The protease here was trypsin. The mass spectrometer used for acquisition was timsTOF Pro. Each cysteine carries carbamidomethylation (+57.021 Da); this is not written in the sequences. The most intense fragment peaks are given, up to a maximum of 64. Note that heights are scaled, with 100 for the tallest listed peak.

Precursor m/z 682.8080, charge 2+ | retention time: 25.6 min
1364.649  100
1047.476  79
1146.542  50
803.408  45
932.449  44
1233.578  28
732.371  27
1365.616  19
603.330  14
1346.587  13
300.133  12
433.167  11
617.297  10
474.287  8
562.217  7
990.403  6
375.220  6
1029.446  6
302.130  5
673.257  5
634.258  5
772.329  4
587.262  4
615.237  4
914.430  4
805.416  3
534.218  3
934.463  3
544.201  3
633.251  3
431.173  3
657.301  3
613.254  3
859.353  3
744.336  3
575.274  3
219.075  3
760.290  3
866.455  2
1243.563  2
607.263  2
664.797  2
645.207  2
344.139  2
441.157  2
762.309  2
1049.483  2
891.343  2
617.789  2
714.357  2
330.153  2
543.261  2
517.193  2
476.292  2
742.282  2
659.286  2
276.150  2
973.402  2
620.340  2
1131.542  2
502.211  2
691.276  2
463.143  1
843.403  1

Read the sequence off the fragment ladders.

The precursor appears at m/z 682.8080 with charge 2+; its neutral mass is 1363.601 Da.

From the C-terminus, the y series, with water plus one proton (19.018) as its origin:
y2 276.150: +257.132 = a gap consistent with A + W, or E + K, or R + T
y3 375.220: +99.070 = V
y4 474.287: +99.067 = V
y5 603.330: +129.043 = E
y6 732.371: +129.041 = E
y7 803.408: +71.037 = A
y8 932.449: +129.041 = E
y9 1047.476: +115.027 = D
y10 1146.542: +99.066 = V
y11 1233.578: +87.036 = S
Last y ion to whole peptide (MH+): 131.03 = M

b ions read from the N-terminal end; the starting point is a proton (1.007):
b2 219.075: +218.068 = a gap consistent with A + M(+15.99), or M + S
b4 433.167: +214.092 = a gap consistent with D + V
b5 562.217: +129.050 = E
b6 633.251: +71.034 = A
b8 891.343: +258.092 = a gap consistent with E + E
b9 990.403: +99.060 = V
Step from the last b ion to MH+ less water: 356.20 = a gap that this step does not resolve

Reading, N- to C-terminus: MSVDEAEEVV[257.132] (unresolved stretches are given as masses).

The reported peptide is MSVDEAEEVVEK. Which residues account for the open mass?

EK accounts for the 257.132 gap (calc. 257.138).
Total: 1363.618 Da calculated, 1363.601 Da from the precursor.

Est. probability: 99%
Peak identities: b2+ at 219.075, y2+ at 276.150, b3-H2O+ at 300.133, SVD internal at 302.130, y3+ at 375.220, SVDE internal at 431.173, b4+ at 433.167, y4+ at 474.287, a5+ at 534.218, b5-H2O+ at 544.201, b5+ at 562.217, y5+ at 603.330, b6-H2O+ at 615.237, y11++ at 617.297, b6+ at 633.251, y6-H2O+ at 714.357, y6+ at 732.371, y7+ at 803.408, b8+ at 891.343, y8-H2O+ at 914.430, y8+ at 932.449, b9+ at 990.403, y9+ at 1047.476, y10+ at 1146.542, y11+ at 1233.578